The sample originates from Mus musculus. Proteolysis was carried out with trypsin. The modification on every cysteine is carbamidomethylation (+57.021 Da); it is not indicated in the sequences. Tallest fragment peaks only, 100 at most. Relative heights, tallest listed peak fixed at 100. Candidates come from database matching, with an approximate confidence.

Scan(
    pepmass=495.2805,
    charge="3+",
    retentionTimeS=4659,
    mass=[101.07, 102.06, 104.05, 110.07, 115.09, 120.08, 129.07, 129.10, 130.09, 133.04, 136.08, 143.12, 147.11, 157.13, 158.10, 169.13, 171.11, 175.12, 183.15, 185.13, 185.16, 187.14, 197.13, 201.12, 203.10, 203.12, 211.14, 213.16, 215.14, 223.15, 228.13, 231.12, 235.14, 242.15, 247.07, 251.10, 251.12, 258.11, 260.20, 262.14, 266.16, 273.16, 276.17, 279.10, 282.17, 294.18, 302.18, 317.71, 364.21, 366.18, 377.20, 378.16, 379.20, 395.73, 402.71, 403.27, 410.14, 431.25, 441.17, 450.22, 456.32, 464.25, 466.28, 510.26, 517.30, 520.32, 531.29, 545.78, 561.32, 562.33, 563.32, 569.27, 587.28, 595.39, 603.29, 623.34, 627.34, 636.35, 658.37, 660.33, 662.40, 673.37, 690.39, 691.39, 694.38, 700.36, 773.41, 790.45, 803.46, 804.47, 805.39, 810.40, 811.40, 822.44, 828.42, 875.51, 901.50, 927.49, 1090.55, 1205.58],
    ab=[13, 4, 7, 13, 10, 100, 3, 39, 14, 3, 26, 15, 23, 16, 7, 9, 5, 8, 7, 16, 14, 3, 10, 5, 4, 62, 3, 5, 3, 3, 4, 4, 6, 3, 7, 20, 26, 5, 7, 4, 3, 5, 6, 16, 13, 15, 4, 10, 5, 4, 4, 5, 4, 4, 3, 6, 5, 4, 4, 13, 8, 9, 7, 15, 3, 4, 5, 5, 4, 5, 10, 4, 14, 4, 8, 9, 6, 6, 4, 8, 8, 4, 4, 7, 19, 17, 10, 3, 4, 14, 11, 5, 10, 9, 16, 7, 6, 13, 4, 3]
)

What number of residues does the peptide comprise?
Number of residues: 13.

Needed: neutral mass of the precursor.
1482.820 Da, where the mass equals 3 times (m/z − 1.00728).

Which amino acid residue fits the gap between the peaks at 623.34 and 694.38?
gap=71.04; residue=alanine (A); residue mass=71.04

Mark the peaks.
120.08 -> imm F, 129.10 -> y1-H2O, 147.11 -> y1, 694.38 -> y6, 510.26 -> y4, 294.18 -> y2, 130.09 -> y1-NH3, 282.17 -> b5++, 101.07 -> imm Q, 110.07 -> imm H, 805.39 -> y7-NH3, 563.32 -> b5, 822.44 -> y7, 623.34 -> y5, 662.40 -> b6, 466.28 -> b4, 276.17 -> y2-H2O, 273.16 -> b5-H2O++, 395.73 -> b7++, 431.25 -> b8++, 102.06 -> imm E, 402.71 -> y7-H2O++, 790.45 -> b7, 266.16 -> b2

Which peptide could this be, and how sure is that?
KHISPVQALSEFK [almost certain, 99%]
Further peaks fit a co-eluting peptide: FMDYVQLHSTDK, 3+, precursor 495.23. Ions: 262.14 -> y2, 450.22 -> y4, 587.28 -> y5, 700.36 -> y6, 828.42 -> y7, 927.49 -> y8, 1090.55 -> y9, 1205.58 -> y10